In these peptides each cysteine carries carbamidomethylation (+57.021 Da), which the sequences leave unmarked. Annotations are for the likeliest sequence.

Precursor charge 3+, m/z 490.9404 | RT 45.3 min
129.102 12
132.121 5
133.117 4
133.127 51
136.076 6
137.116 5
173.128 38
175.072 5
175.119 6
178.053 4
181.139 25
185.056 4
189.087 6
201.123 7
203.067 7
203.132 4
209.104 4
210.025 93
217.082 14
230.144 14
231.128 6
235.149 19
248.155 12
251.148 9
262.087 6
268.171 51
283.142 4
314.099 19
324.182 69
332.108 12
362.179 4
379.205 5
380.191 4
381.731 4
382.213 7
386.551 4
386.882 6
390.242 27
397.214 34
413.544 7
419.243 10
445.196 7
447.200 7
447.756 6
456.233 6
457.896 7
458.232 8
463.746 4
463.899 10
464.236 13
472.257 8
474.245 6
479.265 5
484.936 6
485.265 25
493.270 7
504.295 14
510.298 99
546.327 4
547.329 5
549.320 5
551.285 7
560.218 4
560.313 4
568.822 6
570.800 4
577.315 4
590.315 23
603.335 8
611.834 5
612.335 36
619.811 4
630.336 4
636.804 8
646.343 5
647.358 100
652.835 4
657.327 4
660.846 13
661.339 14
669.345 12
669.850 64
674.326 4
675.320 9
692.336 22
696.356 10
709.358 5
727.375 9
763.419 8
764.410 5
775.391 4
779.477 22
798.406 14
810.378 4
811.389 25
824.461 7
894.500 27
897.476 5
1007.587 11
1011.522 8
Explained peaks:
- y1, 181.139
- y2, 268.171
- y3, 397.214
- y4, 510.298
- y5, 647.358
- y5++, 324.182
- y6, 779.477
- y6++, 390.242
- y7, 894.500
- y7++, 447.756
- y8, 1007.587
- y8++, 504.295
- y9++, 568.822
- y10++, 612.335
- y11++, 669.850
- b2, 248.155
- b5, 577.315
- b6, 692.336
- b7, 824.461
- y2-NH3, 251.148
- y3-H2O, 379.205
- y3-NH3, 380.191
- y4-NH3, 493.270
- y5-NH3, 630.336
- y6-NH3++, 381.731
- y10-H2O++, 603.335
- y11-H2O++, 660.846
- y11-NH3++, 661.339
- b2-H2O, 230.144
- b2-NH3, 231.128
- b4-NH3, 447.200
- b6-H2O, 674.326
- b6-NH3, 675.320
- b8-H2O++, 472.257
- a5, 549.320
- precursor-H2O+++, 484.936
- precursor-NH3+++, 485.265
- DS-CO internal, 175.072
- DS-H2O internal, 185.056
- SE-CO internal, 189.087
- DS internal, 203.067
- SE internal, 217.082
- DSE-H2O internal, 314.099
- DSE internal, 332.108
- DSEL internal, 445.196
Proposed peptides:
1. K[Label:2H(4)]DSELDK[Label:2H(4)]HLESR[Label:13C(6)] (99%)
Modified residues: a SILAC label on K1, a SILAC label on K7 and a heavy SILAC label on R12
Molecular formula: C54[13C]6H93[2H]8N19O23
Calculated monoisotopic mass: 1469.8021 Da
Mass error: -1.9 ppm
Matched intensity: 61%
Bonds covered: 11 of 11
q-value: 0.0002
Protein: Protein phosphatase 1B (PPM1B, O75688)
Position in protein: 308-319
Measured neutral mass: 1469.799 Da

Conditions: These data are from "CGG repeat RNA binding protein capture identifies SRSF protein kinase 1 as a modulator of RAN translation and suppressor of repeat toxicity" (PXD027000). organism=Homo sapiens. Sample conditions: strain: HEK293T; material: cells; extract: FLAG pull-down of PP7-tagged RNA. enzyme=trypsin. The instrument in this experiment was Orbitrap Fusion; ions were fragmented by HCD.